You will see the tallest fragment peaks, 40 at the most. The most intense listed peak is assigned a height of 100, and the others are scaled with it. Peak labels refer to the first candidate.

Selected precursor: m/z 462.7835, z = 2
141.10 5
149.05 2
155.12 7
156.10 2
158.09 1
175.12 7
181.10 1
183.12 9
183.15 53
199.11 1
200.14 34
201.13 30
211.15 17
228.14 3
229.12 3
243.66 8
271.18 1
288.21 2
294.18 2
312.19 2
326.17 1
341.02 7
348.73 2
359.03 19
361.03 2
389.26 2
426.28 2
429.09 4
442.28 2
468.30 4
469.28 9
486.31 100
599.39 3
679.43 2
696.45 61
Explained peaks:
158.09 → y1-NH3
175.12 → y1
181.10 → internal-PT-H2O
183.15 → internal-IP-CO
199.11 → internal-PT
201.13 → a2
211.15 → internal-IP
229.12 → b2
243.66 → y4(2+)
271.18 → y2-NH3
288.21 → y2
294.18 → internal-IPT-H2O
312.19 → internal-IPT
326.17 → b3
348.73 → y6(2+)
389.26 → y3
468.30 → y4-H2O
469.28 → y4-NH3
486.31 → y4
599.39 → y5
679.43 → y6-NH3
696.45 → y6
Putative peptide: N[+0.9840]IPIPTLR 99%
PTMs: deamidation on N1
Monoisotopic mass: 923.5440 Da
Precursor mass error: +9.1 ppm
Share of listed intensity explained: 76%
Cleavages seen: 6 of 7
From protein: Tropomodulin-2 (TMOD2, Q9NZR1)
Species: Homo sapiens
Measured neutral mass: 923.552 Da
Residues the ladder does not order: N1-I2

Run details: Source species: Homo sapiens. enzyme=trypsin. Peptides were fragmented with HCD.